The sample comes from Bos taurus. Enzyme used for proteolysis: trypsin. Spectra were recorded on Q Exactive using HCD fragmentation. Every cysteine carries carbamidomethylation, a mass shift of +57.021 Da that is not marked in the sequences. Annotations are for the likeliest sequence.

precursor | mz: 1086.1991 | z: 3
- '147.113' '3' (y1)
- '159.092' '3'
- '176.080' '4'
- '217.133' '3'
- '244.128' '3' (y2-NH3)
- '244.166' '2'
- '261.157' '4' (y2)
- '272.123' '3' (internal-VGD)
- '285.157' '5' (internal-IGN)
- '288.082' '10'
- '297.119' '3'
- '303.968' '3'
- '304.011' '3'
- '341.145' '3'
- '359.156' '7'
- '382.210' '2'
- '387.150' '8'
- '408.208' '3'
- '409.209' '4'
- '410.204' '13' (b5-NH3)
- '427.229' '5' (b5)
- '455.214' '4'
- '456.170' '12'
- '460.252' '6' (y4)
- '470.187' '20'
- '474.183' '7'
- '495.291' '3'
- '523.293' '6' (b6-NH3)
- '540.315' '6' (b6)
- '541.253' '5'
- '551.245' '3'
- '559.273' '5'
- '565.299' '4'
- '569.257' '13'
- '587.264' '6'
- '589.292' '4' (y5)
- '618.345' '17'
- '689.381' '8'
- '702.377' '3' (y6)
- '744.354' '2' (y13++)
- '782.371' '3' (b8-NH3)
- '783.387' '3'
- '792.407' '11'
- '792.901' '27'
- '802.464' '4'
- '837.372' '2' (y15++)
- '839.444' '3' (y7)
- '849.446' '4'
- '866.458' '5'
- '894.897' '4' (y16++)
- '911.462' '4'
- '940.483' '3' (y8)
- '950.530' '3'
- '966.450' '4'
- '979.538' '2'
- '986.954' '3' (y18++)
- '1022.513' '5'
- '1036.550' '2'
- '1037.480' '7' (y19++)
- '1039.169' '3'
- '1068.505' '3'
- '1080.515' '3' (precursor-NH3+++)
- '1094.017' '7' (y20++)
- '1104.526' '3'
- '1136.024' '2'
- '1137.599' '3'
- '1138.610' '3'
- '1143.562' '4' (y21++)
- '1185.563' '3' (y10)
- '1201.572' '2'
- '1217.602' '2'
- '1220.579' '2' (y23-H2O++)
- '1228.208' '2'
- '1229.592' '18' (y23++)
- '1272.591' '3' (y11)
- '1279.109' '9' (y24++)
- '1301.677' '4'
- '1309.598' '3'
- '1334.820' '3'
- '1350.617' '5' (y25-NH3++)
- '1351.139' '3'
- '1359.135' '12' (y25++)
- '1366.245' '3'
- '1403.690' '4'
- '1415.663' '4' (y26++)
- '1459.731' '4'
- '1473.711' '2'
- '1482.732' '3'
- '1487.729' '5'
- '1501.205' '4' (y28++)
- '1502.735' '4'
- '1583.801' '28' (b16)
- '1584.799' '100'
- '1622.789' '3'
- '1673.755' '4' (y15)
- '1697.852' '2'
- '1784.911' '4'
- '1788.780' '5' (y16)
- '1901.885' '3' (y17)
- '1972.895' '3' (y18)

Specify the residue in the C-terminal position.
K, lysine.

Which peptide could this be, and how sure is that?
AAIGNLCVGDVITAIDGENTSNMTHLEAQNK (90%)
Another precursor seems to contribute: DDGVSIPGEYTSFLAPISSSK (2+, m/z 1085.53): b3 288.082, b4 387.150, y4 408.208, b5 474.183, b6 587.264, y6 618.345, y7 689.381, y8 802.464